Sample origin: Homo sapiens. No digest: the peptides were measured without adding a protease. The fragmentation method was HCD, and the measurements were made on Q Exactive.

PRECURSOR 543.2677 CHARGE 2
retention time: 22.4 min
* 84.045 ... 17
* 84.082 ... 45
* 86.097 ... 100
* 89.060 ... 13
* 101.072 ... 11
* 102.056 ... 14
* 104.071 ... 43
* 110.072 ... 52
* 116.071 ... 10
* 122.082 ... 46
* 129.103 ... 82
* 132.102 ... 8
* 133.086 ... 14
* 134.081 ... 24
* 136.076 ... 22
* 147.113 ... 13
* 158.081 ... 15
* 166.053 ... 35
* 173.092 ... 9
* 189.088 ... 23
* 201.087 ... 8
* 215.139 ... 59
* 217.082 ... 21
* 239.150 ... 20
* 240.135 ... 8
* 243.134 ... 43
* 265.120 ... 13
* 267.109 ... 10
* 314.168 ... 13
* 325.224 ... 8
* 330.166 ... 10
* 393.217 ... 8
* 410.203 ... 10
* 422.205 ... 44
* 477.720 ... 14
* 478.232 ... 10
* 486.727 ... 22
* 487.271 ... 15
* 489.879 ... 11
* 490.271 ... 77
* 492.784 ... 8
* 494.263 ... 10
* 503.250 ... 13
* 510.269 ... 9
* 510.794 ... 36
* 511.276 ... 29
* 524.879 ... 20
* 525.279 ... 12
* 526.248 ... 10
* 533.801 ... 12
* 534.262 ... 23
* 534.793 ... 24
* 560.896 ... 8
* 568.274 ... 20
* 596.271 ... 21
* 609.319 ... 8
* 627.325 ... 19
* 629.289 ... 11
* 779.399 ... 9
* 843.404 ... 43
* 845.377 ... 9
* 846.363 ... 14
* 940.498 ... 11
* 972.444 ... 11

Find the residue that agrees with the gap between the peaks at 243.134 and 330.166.
The separation is 87.032, consistent with serine (S) at residue mass 87.032.

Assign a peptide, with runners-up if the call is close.
LESEHPKVM[+15.9949] (99%)

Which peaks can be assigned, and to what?
ion	m/z
imm. E-H2O	84.05
imm. K-NH3	84.08
imm. L/I	86.10
imm. E	102.06
imm. H	110.07
y1	166.05
internal ES-CO	189.09
a2	215.14
internal ES	217.08
b2	243.13
y2	265.12
internal EH	267.11
y5^2+	314.17
internal PKV	325.22
b3	330.17
y3	393.22
y7^2+	422.21
y8-H2O^2+	477.72
y8^2+	486.73
y4	490.27
precursor-H2O^2+	534.26
a5	568.27
b5	596.27
y5	627.33
y7	843.40
y8	972.44

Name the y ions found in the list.
y1, y2, y3, y4, y5, y7 and y8.

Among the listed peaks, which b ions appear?
b2, b3 and b5.

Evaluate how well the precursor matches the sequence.
The mass error is -1.3 ppm, as the calculated m/z is 543.2684.

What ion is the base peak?
The peak at m/z 86.097 is the ion imm. L/I, which here means the immonium ion of leucine or isoleucine.